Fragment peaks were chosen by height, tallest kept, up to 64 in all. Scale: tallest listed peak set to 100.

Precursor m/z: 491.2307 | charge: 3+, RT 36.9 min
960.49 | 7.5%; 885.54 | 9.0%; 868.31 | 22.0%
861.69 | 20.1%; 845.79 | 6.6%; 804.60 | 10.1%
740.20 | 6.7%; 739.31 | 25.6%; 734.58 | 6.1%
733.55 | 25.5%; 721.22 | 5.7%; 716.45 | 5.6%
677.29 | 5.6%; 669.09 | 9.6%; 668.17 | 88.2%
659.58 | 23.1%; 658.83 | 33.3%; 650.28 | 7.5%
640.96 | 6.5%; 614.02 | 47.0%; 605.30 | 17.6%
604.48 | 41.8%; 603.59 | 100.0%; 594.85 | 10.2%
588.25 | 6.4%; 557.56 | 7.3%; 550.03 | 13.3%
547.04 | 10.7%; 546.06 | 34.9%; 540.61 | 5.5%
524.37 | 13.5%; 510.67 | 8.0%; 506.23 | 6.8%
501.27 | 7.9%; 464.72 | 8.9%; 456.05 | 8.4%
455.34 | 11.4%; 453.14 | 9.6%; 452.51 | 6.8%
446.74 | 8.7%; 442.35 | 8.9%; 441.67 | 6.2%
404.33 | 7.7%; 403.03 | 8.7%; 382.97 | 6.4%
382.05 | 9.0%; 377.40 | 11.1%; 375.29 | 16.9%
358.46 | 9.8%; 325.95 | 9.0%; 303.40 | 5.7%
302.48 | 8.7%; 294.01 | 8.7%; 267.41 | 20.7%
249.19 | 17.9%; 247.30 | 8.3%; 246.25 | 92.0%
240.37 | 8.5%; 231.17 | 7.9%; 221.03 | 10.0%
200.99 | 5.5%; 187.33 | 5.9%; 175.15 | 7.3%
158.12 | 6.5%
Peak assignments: 175.15 -> y1 +R | 246.25 -> y2 +A | 375.29 -> y3 +E | 733.55 -> y6 +EKT | 804.60 -> y7 +A | 861.69 -> y8 +G | 510.67 -> y10²⁺ +AS | 546.06 -> y11²⁺ +A | 603.59 -> y12²⁺ +D | 668.17 -> y13²⁺ +E | 267.41 -> b2 +HE | 453.14 -> b4 +DA | 524.37 -> b5 +A | 739.31 -> b8 +SGA | 868.31 -> b9 +E | 614.02 -> b12²⁺ +KTE | 158.12 -> y1-NH3 | 716.45 -> y6-NH3 | 249.19 -> b2-H2O | 506.23 -> b5-H2O | 650.28 -> b7-H2O | 325.95 -> b7-H2O²⁺ | 403.03 -> y7²⁺ or y12³⁺ | 734.58 -> y6 13C | 740.20 -> b8 13C
Peptide candidates:
- HEDAASGAEKTEAR	90%
Elemental formula: C58H94N20O25
Theoretical neutral mass: 1470.6699 Da
Precursor mass error: +0.3 ppm
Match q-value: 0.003
From protein: Acrosomal protein KIAA1210 (KIAA1210, Q9ULL0)
Observed mass: 1470.670 Da
Specificity: one end was not made by the enzyme
Residues the ladder does not order: K10-T11

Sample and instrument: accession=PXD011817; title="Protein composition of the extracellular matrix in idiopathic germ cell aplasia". Organism of origin: Homo sapiens. Experimental condition: material: testis decellularized extracellular matrix; clinical group: idiopathic non-obstructive azoospermia; extract: urea/thiourea/CHAPS/Zwittergent solubilized ECM proteins, tryptic FASP digest. Enzymatic digestion was performed using trypsin. Mass spectrometer used: LTQ Orbitrap. Fragment masses are of low resolution, good to about 0.5 m/z.